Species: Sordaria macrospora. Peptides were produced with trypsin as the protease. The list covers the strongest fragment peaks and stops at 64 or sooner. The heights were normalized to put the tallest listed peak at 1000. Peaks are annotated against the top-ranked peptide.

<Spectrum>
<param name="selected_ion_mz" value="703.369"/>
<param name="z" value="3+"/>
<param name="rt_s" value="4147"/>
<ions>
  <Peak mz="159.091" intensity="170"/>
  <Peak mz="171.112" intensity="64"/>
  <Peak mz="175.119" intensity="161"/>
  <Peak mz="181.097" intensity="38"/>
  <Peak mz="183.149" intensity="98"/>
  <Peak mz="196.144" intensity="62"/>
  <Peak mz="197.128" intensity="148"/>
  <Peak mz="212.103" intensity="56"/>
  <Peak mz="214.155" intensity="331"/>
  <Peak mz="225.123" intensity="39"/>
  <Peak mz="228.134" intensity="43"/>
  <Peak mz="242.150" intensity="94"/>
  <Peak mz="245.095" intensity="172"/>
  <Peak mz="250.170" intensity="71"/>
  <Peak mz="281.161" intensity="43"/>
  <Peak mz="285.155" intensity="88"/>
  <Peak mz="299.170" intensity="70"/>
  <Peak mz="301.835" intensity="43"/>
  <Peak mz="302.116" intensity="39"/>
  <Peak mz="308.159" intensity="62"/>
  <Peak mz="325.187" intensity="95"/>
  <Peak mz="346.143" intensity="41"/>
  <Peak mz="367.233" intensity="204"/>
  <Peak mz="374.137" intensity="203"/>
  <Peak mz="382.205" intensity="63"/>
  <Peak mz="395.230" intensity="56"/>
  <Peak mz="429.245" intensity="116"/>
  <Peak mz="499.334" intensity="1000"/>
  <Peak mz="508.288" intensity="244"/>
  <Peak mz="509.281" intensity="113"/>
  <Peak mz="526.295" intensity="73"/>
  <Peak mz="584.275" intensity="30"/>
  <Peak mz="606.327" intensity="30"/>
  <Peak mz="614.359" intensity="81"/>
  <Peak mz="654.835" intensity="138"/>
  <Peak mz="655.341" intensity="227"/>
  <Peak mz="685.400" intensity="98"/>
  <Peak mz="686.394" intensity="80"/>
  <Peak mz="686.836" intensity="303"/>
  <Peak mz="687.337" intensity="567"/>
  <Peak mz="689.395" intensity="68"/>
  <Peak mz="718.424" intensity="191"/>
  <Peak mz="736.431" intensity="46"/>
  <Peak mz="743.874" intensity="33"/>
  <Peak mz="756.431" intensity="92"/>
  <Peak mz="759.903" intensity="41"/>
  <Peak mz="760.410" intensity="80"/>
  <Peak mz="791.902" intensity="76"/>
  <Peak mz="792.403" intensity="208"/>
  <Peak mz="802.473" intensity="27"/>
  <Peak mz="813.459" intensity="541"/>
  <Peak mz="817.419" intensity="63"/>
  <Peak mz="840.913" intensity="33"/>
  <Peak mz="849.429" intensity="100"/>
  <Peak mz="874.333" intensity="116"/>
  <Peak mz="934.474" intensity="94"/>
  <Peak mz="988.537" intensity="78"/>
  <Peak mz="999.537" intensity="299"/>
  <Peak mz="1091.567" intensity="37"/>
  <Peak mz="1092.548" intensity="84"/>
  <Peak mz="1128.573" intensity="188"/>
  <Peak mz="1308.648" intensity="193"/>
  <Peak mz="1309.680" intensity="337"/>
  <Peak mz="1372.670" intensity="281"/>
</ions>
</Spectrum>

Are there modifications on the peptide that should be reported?
Yes, report oxidation on M9.

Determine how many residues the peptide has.
It has 19 residues.

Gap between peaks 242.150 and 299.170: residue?
The distance between the peaks is 57.020, which fits the residue mass of glycine (G), 57.021.

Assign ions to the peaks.
| m/z | ion |
|---|---|
| 499.334 | y4 |
| 813.459 | y8 |
| 214.155 | a2 |
| 686.836 | y12++ |
| 999.537 | y9 |
| 1372.670 | y12 |
| 508.288 | b5-H2O |
| 374.137 | internal-PM(+15.99)E |
| 718.424 | b7-H2O |
| 1128.573 | y10 |
| 245.095 | internal-PM(+15.99) |
| 159.091 | imm W |
| 175.119 | y1 |
| 197.128 | internal-PV |
| 654.835 | y12-CH4SO++ |
| 685.400 | y6 |
| 325.187 | internal-INP |
| 242.150 | b2 |
| 756.431 | y7 |
| 285.155 | internal-GIN |
| 1092.548 | b10-NH3 |
| 614.359 | y5 |
| 791.902 | y14++ |
| 526.295 | b5 |
| 250.170 | y4++ |
| 299.170 | b3 |
| 171.112 | internal-IG |
| 382.205 | internal-GINP |
| 395.230 | b4-NH3 |
| 212.103 | internal-NP |
| 736.431 | b7 |
| 281.161 | b3-H2O |
| 228.134 | internal-IN |
| 759.903 | y14-CH4SO++ |
| 225.123 | b2-NH3 |
| 1091.567 | b10-H2O |
| 584.275 | internal-PLPM(+15.99)E |
| 606.327 | b6-NH3 |

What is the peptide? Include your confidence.
QIGINPLPM(+15.99)EWGAADPVKR [confident]